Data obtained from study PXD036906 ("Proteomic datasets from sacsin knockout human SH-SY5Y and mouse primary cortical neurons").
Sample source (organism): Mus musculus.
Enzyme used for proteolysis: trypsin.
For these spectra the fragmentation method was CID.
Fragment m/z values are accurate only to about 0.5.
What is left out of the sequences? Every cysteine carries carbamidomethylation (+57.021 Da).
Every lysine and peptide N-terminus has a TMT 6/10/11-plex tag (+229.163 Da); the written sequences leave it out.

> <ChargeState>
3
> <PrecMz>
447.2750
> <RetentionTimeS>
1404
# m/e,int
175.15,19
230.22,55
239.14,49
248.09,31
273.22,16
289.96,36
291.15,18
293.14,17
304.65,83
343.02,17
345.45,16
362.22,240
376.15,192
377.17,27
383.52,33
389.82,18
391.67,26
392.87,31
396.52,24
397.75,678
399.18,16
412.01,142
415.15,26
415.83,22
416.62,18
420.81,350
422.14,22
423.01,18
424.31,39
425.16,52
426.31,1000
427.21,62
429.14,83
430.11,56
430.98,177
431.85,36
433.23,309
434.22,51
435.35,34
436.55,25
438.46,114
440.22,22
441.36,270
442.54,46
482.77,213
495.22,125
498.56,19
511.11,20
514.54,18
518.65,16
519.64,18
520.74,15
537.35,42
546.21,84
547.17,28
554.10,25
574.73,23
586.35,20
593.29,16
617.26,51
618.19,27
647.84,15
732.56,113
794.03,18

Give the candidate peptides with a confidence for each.
QHIDAVAK [strong, 95%]

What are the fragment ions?
248.09 b_2++ | 304.65 b_3++ | 362.22 b_4++ | 376.15 y_1 | 377.17 y_1 iso1 | 397.75 b_5++ | 429.14 y_2-H2O | 441.36 precursor-H2O+++ | 482.77 b_7++ or y_7-H2O++ | 495.22 b_2 | 546.21 y_3 | 547.17 y_3 iso1 | 617.26 y_4 | 618.19 y_4 iso1 | 732.56 y_5

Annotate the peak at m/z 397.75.
The peak at m/z 397.75 comes from b_5++, that is, the first 5 residues (QHIDA), charge 2+.

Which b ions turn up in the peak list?
b2, b3, b4 and b5.

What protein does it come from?
ATP-dependent RNA helicase DDX24 (Ddx24, Q9ESV0), residues 405 to 412.